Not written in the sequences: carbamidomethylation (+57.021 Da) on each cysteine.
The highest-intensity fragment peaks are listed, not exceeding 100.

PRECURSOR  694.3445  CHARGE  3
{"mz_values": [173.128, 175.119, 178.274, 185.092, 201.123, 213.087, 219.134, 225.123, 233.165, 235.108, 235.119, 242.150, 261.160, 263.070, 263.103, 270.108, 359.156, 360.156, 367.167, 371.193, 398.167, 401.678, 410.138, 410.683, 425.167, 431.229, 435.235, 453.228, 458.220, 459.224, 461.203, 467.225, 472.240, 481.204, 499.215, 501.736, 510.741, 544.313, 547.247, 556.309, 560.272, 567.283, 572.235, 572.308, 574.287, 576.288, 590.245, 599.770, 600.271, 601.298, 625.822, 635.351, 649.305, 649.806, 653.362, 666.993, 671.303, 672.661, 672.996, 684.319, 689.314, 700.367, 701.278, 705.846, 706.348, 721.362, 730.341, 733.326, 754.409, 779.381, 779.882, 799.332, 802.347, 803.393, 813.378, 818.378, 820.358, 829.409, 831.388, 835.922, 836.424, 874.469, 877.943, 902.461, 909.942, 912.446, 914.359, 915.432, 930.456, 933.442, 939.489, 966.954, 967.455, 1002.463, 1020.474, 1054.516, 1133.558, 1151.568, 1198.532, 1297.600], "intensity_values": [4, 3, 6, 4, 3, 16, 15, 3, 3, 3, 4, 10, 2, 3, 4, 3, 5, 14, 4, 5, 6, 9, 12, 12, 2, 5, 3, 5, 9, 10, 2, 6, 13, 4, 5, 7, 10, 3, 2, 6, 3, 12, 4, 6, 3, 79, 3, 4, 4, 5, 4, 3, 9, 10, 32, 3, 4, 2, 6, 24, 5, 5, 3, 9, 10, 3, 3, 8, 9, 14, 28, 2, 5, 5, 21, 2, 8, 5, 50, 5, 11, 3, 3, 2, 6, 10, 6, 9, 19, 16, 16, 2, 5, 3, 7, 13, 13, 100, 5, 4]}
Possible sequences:
1) LQETPDFVPDGQTPHSISL: very strong, 99%
Monoisotopic mass: 2080.0113 Da | Precursor error: +0.2 ppm | Bond coverage: 12 of 18 | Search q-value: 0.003 | Protein: DNA replication licensing factor MCM4 (MCM4, P30665) | Measured neutral mass: 2080.012 Da | Cleavage: one end was not made by the enzyme
Annotation: [(1151.57, "y11"), (576.29, "y11^2+"), (831.39, "b7"), (653.36, "y6"), (684.32, "b6"), (813.38, "b7-H2O"), (930.46, "b8"), (939.49, "y9"), (213.09, "internal PD"), (219.13, "y2"), (360.16, "internal PDF"), (1054.52, "y10"), (472.24, "b4"), (1133.56, "y11-H2O"), (567.28, "y11-H2O^2+"), (459.22, "internal PDFV"), (242.15, "b2"), (912.45, "b8-H2O"), (754.41, "y7"), (398.17, "internal PDGQ"), (556.31, "y5"), (803.39, "a7"), (371.19, "b3"), (499.22, "internal PDGQT"), (359.16, "internal QET"), (967.46, "b18-NH3^2+ 13C"), (235.12, "internal PH"), (671.30, "internal PDFVPD"), (185.09, "internal PD-CO"), (263.10, "internal DF"), (625.82, "y12^2+"), (635.35, "y6-H2O"), (270.11, "internal PDG"), (201.12, "y2-H2O"), (225.12, "b2-NH3"), (235.11, "internal DF-CO"), (435.24, "internal PHSI"), (461.20, "internal TPDF"), (966.95, "b18-NH3^2+"), (902.46, "a8")]

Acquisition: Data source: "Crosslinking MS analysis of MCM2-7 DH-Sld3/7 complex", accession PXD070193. Source organism: Saccharomyces cerevisiae. Recorded for this sample: run type: fraction series; material: purified MCM2-7 double hexamer-Sld3/Sld7 protein complex; treatment: BS3 crosslinking; dose: 5 mM BS3; extract: tryptic peptides, size exclusion enriched crosslinked peptides; fraction: SEC fraction 8. The protease here was trypsin. Recorded on Orbitrap Fusion Lumos.